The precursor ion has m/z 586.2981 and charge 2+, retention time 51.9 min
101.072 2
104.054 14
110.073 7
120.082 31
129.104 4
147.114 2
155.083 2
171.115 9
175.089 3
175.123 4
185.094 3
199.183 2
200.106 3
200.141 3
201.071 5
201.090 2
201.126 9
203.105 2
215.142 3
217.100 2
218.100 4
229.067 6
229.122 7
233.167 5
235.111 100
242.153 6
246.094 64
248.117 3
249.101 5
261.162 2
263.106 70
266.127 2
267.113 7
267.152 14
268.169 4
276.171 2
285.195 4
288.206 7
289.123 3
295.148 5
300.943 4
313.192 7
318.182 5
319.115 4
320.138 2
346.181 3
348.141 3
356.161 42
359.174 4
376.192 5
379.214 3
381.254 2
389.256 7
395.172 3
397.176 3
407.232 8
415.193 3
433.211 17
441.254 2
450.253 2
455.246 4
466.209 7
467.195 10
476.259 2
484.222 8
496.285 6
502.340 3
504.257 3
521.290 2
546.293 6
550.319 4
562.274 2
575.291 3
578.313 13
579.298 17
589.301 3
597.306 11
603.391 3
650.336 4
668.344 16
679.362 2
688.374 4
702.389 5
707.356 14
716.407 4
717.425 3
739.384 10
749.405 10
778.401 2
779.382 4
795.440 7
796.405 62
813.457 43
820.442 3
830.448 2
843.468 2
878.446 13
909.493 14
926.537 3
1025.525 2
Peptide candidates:
1. DFIGAALQHEA (secure, 99%)
Mods: none
Error: +12.5 ppm
Explained intensity: 57%
Cleavages seen: 7 of 10
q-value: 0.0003
Annotation: 356.16 = y3+, 484.22 = y4+, 597.31 = y5+, 668.34 = y6+, 739.38 = y7+, 796.41 = y8+, 909.49 = y9+, 455.25 = y9++, 263.11 = b2+, 376.19 = b3+, 433.21 = b4+, 504.26 = b5+, 575.29 = b6+, 688.37 = b7+, 201.09 = y2-H2O+, 466.21 = y4-H2O+, 467.20 = y4-NH3+, 579.30 = y5-H2O+, 650.34 = y6-H2O+, 778.40 = y8-H2O+, 779.38 = y8-NH3+, 235.11 = a2+, 476.26 = a5+, 171.12 = int(IG), 200.11 = int(GAA), 233.17 = int(FI-CO), 242.15 = int(LQ), 249.10 = int(HE-H2O), 261.16 = int(FI), 266.13 = int(QH), 267.11 = int(HE), 313.19 = int(ALQ), 379.21 = int(LQH), 395.17 = int(QHE), 450.25 = int(ALQH), 101.07 = Q immonium, 110.07 = H immonium, 120.08 = F immonium

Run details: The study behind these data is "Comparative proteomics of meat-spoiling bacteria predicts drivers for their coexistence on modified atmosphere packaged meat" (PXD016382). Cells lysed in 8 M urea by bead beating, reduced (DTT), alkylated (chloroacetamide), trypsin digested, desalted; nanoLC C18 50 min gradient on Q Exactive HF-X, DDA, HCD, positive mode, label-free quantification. Sample conditions: material: bacterial cells; medium: meat simulation medium; time: exponential growth phase. enzyme=trypsin. Acquisition: HCD on Q Exactive HF-X.